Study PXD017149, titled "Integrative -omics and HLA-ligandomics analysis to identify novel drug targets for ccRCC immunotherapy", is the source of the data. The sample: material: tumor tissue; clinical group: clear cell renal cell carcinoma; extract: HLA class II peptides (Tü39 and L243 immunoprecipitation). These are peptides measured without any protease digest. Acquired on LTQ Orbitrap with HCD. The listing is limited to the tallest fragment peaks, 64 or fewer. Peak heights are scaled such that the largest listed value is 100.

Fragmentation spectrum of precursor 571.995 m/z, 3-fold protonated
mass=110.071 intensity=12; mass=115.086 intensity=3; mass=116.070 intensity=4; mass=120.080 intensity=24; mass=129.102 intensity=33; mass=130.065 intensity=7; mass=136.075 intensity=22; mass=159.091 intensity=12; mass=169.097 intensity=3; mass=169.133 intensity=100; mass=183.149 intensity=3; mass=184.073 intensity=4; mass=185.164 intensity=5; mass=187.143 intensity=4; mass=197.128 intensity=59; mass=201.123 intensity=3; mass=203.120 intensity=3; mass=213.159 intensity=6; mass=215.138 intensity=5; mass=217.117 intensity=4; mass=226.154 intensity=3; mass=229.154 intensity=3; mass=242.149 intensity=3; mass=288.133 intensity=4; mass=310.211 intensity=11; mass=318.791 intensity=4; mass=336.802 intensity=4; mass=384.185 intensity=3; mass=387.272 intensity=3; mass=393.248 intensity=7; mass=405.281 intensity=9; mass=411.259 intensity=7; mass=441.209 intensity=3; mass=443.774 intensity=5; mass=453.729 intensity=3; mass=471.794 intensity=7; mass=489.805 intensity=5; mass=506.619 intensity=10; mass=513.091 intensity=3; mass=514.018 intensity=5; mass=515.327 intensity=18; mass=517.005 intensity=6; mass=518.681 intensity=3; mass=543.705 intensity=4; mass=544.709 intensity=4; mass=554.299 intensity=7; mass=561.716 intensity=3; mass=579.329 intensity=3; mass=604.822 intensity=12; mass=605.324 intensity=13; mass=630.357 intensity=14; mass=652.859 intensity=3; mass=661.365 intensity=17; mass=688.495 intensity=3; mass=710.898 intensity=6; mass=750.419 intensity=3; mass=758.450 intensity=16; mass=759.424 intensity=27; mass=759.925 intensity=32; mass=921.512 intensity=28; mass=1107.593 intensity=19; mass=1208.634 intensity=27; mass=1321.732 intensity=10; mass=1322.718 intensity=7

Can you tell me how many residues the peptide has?
14 residues in total.

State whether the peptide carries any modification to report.
No, there is none to report.

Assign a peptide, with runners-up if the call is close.
1. PVPVITWYKDNRLL, probability 99%

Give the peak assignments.
  136.075 imm. Y
  159.091 imm. W
  169.133 a2
  185.164 internal VI-CO
  187.143 internal IT-CO
  197.128 b2
  213.159 internal VI
  215.138 internal IT
  288.133 internal TW
  310.211 internal PVI
  393.248 b4
  411.259 internal PVIT
  506.619 y12^3+
  515.327 y4
  554.299 y8^2+
  604.822 y9^2+
  605.324 y9^2+ M+1
  630.357 y5
  661.365 y10^2+
  710.898 y11^2+
  750.419 y12-H2O^2+
  758.450 y6
  759.424 y12^2+
  759.925 y12^2+ M+1
  921.512 y7
  1107.593 y8
  1208.634 y9
  1321.732 y10